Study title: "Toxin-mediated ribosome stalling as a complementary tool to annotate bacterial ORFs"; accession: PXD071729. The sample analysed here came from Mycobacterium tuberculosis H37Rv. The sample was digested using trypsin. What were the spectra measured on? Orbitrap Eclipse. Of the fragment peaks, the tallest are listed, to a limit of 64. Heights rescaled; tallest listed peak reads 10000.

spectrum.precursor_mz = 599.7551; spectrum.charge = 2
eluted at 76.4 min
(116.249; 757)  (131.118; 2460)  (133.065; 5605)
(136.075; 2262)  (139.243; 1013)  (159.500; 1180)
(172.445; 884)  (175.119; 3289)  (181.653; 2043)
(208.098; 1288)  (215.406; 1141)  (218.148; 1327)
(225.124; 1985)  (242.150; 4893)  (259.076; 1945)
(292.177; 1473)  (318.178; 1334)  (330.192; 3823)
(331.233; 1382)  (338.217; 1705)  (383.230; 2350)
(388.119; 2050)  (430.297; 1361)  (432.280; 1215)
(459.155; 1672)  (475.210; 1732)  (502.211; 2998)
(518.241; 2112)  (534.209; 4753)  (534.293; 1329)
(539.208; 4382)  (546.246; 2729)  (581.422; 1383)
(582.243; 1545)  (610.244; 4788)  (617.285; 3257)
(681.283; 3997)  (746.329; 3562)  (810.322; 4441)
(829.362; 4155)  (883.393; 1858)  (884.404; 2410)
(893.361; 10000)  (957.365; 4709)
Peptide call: IQM[Oxidation]EAAGM[Oxidation]C[Carbamidomethyl]R (99%)
Chemical formula: C45H79N15O17S3
Share of listed intensity explained: 50%
Bonds covered: 6 of 9
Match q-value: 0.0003
Species: Mycobacterium tuberculosis
Explained peaks: 175.119 = y1 +R, 539.208 = y4 +GM[Oxidation]C[Carbamidomethyl], 610.244 = y5 +A, 681.283 = y6 +A, 810.322 = y7 +E, 957.365 = y8 +M[Oxidation], 242.150 = b2 +IQ, 475.210 = y4-CH4SO, 546.246 = y5-CH4SO, 617.285 = y6-CH4SO, 746.329 = y7-CH4SO, 893.361 = y8-CH4SO, 534.209 = y9-H2O^2, 225.124 = b2-NH3